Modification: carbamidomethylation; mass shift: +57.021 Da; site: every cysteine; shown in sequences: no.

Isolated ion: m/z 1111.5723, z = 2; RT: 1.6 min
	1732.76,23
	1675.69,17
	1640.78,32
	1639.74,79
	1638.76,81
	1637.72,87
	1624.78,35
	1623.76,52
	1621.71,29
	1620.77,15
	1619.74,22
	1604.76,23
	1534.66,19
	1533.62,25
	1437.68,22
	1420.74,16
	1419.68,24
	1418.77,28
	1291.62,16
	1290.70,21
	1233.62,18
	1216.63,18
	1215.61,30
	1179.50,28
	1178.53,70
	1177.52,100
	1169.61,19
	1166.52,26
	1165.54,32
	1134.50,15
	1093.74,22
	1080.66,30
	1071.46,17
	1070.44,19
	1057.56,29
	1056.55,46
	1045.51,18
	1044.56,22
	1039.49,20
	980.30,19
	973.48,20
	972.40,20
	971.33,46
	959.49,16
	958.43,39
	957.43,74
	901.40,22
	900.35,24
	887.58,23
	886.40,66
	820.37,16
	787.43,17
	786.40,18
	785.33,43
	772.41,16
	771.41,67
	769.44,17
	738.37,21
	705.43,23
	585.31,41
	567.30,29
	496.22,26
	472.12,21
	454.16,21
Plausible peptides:
#1 YVLAVAADQLPLFDELCKR picked at isotope +1	0.55
Measured neutral mass: 2221.130 Da (M+1 peak)
Marked peaks: y9 1177.52, y9 13C 1178.53, b8-H2O 785.33, y8 1080.66, y11 1418.77, y12 1533.62, y11 13C 1419.68, y5 705.43, y13 1604.76, b10 1044.56, y10 1290.70, y12 13C 1534.66, y17++ 980.30, b8-H2O 13C 786.40, b10 13C 1045.51, y14 1675.69, y10 13C 1291.62, y6 820.37

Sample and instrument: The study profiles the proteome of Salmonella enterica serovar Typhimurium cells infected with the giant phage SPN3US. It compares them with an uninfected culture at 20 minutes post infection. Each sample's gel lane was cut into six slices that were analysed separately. The proteins were cleaved with trypsin. Instrument | LTQ Orbitrap Velos. Fragments were measured at unit resolution, so match them within 0.5 m/z.